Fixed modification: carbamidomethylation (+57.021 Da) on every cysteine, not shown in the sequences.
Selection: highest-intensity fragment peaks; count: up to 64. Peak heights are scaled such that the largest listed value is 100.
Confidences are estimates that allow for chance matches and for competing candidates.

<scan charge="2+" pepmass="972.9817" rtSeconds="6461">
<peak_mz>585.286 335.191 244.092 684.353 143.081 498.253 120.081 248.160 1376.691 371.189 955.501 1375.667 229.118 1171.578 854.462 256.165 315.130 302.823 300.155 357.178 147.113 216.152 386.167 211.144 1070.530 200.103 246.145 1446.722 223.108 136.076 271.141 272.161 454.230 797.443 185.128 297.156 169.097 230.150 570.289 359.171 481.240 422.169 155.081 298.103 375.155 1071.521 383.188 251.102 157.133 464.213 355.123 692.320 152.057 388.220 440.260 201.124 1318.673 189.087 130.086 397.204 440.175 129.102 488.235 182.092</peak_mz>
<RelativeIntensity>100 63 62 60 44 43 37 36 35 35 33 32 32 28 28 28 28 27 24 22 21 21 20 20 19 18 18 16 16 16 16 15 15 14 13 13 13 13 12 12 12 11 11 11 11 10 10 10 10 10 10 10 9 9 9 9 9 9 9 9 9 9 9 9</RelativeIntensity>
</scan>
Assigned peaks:
ion	m/z
y1 +K	147.113
y2 +T	248.160
y3 +S	335.191
y4 +Y	498.253
y5 +S	585.286
y6 +V	684.353
y7 +I	797.443
y8 +G	854.462
y9 +T	955.501
y10 +D	1070.530
y11 +T	1171.578
y13 +GF	1375.667
y14 +A	1446.722
b2 +AA	143.081
b3 +L	256.165
b4 +D	371.189
b6 +QA	570.289
y1-18	129.102
y1-17	130.086
y2-18	230.150
b5-18	481.240
int(AL-28)	157.133
int(AL)	185.128
int(ST)	189.087
int(QA)	200.103
int(LD-28)	201.124
int(SY-28)	223.108
int(LD)	229.118
int(DQ)	244.092
int(SY)	251.102
int(TGI)	272.161
int(ALD)	300.155
int(DQA)	315.130
int(LDQ)	357.178
imm(F)	120.081
imm(Y)	136.076
Best match: AALDQAGFTDTGIVSYSTK [99%]
Mods: none | Precursor error: +0.6 ppm | Share of listed intensity explained: 72% | Cleavages seen: 16 of 18 | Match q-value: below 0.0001 | From protein: Delta-aminolevulinic acid dehydratase (hemB, B4EX90) | Protein positions: 179-197 | Organism: Proteus mirabilis | Observed mass: 1943.949 Da | Residues whose order the peaks leave open: G7-F8

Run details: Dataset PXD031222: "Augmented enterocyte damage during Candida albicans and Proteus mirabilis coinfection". The study covers Candida albicans and Proteus mirabilis HI4320. Protein cleavage by trypsin. Instrument used: Q Exactive HF.